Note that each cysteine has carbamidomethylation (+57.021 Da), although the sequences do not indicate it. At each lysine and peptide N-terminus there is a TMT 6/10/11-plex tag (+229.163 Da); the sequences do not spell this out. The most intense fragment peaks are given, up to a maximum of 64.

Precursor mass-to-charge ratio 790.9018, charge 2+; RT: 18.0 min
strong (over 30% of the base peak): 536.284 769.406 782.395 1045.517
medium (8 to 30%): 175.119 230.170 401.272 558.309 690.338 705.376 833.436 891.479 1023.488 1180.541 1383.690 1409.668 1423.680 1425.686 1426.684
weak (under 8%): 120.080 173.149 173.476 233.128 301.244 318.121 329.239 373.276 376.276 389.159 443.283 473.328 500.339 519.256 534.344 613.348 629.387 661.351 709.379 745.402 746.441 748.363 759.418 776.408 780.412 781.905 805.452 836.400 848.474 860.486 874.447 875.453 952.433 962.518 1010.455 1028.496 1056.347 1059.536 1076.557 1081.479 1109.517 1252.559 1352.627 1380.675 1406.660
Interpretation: VNDFQPDPYTR
Estimated confidence: secure
PTMs: only the fixed ones; Elemental formula: C68[13C]4H106N17[15N]O22; Calculated mass: 1579.7834 Da; Precursor mass error: +3.6 ppm; Share of listed intensity explained: 40%; Bond coverage: 7 of 10; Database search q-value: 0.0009; Protein: Uncharacterized protein (CHLRE_06g289000v5, A0A2K3DQ51); Position in protein: 686-696; Taxon: Chlamydomonas reinhardtii; Residues the ladder does not order: P6-D7, P8-T10
Matched peaks: 175.119 [y1 +R], 536.284 [y4 +PYT], 748.363 [y6 +PD], 1023.488 [y8 +FQ], 1252.559 [y10 +ND], 329.239 [b1 +V], 443.283 [b2 +N], 558.309 [b3 +D], 705.376 [b4 +F], 833.436 [b5 +Q], 1045.517 [b7 +PD], 519.256 [y4-NH3], 1028.496 [b7-NH3], 301.244 [a1], 120.080 [imm F], 230.170 [whole tag]

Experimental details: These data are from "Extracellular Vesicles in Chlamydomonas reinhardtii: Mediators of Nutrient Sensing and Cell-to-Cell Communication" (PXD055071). Organism of origin: Chlamydomonas reinhardtii. Experimental condition: material: extracellular vesicles from culture medium. The protease used was trypsin. Data were collected with HCD fragmentation on Orbitrap Fusion.